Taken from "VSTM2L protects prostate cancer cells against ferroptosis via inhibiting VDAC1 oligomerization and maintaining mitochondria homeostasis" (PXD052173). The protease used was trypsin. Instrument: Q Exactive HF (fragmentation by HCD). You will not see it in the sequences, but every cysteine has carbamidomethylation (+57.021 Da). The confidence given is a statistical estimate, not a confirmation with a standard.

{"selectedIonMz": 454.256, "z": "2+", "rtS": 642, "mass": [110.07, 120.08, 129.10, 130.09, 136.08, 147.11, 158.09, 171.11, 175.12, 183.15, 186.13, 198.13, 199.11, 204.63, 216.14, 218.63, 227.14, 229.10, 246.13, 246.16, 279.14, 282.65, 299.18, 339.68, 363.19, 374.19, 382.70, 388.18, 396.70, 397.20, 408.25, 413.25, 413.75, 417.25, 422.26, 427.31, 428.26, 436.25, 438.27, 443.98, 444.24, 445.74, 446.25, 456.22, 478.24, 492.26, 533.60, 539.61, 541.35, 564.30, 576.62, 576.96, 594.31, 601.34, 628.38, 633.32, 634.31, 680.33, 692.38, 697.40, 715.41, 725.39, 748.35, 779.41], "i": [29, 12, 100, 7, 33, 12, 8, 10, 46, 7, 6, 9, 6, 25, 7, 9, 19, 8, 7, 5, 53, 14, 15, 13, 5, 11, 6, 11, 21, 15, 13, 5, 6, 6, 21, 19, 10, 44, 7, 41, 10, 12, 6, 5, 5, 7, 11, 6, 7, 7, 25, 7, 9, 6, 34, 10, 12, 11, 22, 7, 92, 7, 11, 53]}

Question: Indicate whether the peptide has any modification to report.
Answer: Yes, it is modified: oxidation on M5.

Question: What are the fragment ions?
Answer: 175.12 [y1+ +R]; 246.16 [y2+ +A]; 492.26 [y4+ +M[Oxidation]V]; 692.38 [y6+ +SL]; 779.41 [y7+ +S]; 216.14 [b2+ +KS]; 158.09 [y1-NH3+]; 428.26 [y4-CH4SO+]; 541.35 [y5-CH4SO+]; 628.38 [y6-CH4SO+]; 715.41 [y7-CH4SO+]; 198.13 [b2-H2O+]; 199.11 [b2-NH3+]; 422.26 [parent-CH4SO++]; 445.74 [parent-NH3++]

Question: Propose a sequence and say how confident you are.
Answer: KSSLM[Oxidation]VAR
P(correct): 0.99
Runners-up: none close

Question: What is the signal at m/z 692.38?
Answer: The signal at m/z 692.38 is annotated y6+: the last 6 residues (SLMVAR), charge 1+.

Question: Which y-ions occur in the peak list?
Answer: y1, y2, y4, y6 and y7.